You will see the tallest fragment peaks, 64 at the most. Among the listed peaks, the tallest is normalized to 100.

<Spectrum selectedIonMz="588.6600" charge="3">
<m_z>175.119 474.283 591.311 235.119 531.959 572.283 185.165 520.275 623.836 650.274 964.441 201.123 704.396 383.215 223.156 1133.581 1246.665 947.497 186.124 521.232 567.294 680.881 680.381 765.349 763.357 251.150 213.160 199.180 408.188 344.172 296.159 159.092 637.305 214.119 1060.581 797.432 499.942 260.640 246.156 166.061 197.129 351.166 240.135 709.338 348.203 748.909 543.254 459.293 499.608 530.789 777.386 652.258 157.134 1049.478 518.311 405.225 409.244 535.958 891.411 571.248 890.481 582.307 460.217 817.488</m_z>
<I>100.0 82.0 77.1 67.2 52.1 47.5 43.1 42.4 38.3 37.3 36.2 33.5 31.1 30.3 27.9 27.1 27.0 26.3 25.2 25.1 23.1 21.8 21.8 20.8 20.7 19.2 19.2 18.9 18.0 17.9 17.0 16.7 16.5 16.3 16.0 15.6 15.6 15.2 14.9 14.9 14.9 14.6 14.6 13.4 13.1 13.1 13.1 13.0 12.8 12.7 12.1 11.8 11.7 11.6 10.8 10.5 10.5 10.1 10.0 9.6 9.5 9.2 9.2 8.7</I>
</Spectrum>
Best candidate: (cam)-LPHIIGGSDLIAHHAR (0.70); else LPH(cam)IIGGSDLIAHHAR (0.05); else another sequence or form (0.25)
Same sequence; the site is what is uncertain.
Measured neutral mass: 1762.958 Da
Marked peaks for the leading candidate:
ion	m/z
y1	175.12
y2	246.16
y4++	260.64
y5++	296.16
PHI internal	348.20
y3	383.22
b3	405.23
y7++	409.24
y14+++	499.61
y14+++ isotope	499.94
b4	518.31
y4	520.28
b10++	530.79
y15+++	531.96
y11++	567.29
y5	591.31
y12++	623.84
y13++	680.38
y13++ isotope	680.88
y6	704.40
y14++	748.91
y15++	797.43
b9	947.50
b10	1060.58
y11	1133.58
y12	1246.67

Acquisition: Sample from Homo sapiens. The sample: material: purified recombinant MRN complex with ATM and DNA; strain: Expi293F (expression host); treatment: BS3 crosslinking with 80 bp dsDNA, ATP and ATM; extract: in-gel trypsin digest. Peptides were generated by digestion with trypsin. Instrument: Orbitrap Exploris 480. The peak lists were processed by MaxQuant, which moves fragments of known charge to their 1+ m/z.